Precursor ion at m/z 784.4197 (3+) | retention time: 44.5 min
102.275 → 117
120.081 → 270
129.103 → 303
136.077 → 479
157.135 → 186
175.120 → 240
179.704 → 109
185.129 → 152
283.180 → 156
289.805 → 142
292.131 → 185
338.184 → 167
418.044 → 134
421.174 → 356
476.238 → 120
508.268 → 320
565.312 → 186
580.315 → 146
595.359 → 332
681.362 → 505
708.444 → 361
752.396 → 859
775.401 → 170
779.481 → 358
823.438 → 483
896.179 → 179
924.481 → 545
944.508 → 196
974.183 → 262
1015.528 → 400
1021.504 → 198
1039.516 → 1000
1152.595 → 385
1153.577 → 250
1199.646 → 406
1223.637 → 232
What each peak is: 175.120: y1, 338.184: y2, 580.315: y4, 681.362: y5, 752.396: y6, 823.438: y7, 924.481: y8, 1039.516: y9, 1152.595: y10, 1223.637: y11, 292.131: b3, 421.174: b4, 1015.528: b10, 508.268: b10++, 1199.646: b12, 1021.504: y9-H2O, 157.135: internal IA-CO, 185.129: internal IA, 283.180: internal PGK, 595.359: internal PGKQIA, 136.077: imm(Y)
Best candidate: AGYEPGKQIALAIDTAATELYR, probability 99%
Chemical formula: C105H167N27O34 | Calculated mass: 2350.2169 Da | Explained intensity: 71% | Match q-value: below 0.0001 | From protein: Enolase (eno, A0A8S0W6A8) | Protein positions: 229-250 | Taxon: Acididesulfobacillus acetoxydans | Neutral mass: 2350.237 Da | Residues the ladder does not order: A1-Y3, P5-A10, E19-L20

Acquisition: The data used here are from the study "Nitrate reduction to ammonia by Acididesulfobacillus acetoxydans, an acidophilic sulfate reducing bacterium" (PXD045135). Sample: Acididesulfobacillus acetoxydans. Experimental condition: strain: DSM 29876; material: cells; medium: anoxic basal medium with glycerol and yeast extract; time: mid-exponential phase; treatment: nitrate as electron acceptor (20 mM nitrate). Enzymatic digestion was performed using trypsin. Mass spectrometer: Orbitrap Exploris 480. Fragmentation method: HCD.